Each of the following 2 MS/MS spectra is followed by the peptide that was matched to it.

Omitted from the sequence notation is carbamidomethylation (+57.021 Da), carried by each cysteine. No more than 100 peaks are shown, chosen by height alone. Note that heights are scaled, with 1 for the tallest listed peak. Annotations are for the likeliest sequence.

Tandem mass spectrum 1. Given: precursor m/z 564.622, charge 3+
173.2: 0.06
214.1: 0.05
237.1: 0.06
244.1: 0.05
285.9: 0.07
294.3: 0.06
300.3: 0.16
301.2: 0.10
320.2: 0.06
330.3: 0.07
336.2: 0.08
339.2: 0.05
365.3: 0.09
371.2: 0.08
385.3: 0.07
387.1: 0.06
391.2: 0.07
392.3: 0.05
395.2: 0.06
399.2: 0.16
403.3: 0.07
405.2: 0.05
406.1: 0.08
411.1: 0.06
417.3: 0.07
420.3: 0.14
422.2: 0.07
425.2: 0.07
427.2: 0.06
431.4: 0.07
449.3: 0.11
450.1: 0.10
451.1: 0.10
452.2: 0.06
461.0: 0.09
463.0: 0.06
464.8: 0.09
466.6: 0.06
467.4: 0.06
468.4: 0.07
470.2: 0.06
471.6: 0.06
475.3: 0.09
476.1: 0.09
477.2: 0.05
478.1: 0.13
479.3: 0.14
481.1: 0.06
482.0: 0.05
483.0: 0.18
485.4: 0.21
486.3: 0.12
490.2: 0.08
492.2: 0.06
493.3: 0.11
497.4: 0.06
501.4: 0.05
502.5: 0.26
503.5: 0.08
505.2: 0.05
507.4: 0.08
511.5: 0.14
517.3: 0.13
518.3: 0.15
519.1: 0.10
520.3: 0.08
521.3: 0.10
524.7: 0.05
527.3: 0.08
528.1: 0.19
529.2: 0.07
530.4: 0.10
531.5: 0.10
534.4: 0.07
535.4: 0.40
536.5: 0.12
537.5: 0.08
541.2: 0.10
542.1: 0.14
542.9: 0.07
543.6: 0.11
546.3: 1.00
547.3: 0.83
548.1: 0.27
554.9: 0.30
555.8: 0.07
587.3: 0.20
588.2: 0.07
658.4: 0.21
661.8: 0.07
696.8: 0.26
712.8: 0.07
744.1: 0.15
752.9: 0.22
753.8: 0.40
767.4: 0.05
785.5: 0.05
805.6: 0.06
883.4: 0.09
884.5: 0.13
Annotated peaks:
399.2: y3 +SHR
587.3: y5 +TS
658.4: y6 +A
696.8: y13^2
464.8: y13^3
752.9: y14^2 +L
535.4: y15^3 +V
300.3: b3 +SVL
371.2: b4 +A
517.3: b10^2
588.2: y5 isotope
Candidate sequences:
  SVLADQGKSFATSSHR isolated at M+1 (prob. 0.99)

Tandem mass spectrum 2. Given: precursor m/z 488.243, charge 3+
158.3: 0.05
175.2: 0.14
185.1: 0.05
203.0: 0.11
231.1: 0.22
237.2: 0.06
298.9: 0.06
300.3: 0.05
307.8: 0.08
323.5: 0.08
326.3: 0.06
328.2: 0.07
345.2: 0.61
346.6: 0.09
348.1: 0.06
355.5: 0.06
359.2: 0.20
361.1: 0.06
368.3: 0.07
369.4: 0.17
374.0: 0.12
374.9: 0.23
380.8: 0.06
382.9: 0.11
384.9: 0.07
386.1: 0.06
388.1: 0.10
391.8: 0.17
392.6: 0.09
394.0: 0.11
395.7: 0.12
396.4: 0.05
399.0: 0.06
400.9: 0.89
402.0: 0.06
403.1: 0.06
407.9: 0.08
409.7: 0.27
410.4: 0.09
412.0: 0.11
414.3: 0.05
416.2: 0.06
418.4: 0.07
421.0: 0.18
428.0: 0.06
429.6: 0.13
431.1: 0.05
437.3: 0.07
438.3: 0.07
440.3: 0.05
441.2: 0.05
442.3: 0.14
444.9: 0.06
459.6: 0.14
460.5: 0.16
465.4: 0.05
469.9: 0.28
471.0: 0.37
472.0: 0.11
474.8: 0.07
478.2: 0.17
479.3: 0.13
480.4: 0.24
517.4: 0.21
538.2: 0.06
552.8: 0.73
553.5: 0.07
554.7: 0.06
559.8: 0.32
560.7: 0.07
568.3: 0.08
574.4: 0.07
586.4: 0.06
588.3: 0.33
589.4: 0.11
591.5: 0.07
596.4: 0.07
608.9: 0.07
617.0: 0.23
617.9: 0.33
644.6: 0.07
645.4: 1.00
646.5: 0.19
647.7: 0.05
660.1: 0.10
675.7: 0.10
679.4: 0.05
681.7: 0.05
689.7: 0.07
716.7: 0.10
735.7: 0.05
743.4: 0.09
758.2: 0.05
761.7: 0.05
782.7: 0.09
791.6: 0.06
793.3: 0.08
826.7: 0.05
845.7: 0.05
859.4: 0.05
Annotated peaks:
175.2: y1 +R
345.2: y3 +GL
460.5: y4 +N[Deamidated]
517.4: y5 +G
645.4: y7 +GA
391.8: y8^2 +H
552.8: y11^2 +HNA
617.0: y12^2 +K
231.1: b2 +TE
359.2: b3 +K
409.7: b7^2
559.8: b11^2
442.3: y4-H2O
400.9: b7-H2O^2
323.5: y7^2 or y10^3
588.3: y6 or b12^2
646.5: y7 isotope
Candidate sequences:
  TEKHNAHGAGN[Deamidated]GLR (prob. 0.98)

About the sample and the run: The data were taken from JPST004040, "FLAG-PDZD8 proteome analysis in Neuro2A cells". Material from Mus musculus was analysed. The study identifies proteins that co-purify with PDZD8 in mouse Neuro2A neuroblastoma cells. FLAG-PDZD8 complexes were immunopurified from cells stably expressing FLAG-PDZD8 or a control vector, separated by SDS-PAGE, and analysed by shotgun proteomics. Peptides found in the control were subtracted from those in the FLAG-PDZD8 sample. For digestion, trypsin was used. Data acquired on LTQ Orbitrap. Fragment masses are of low resolution, good to about 0.5 m/z.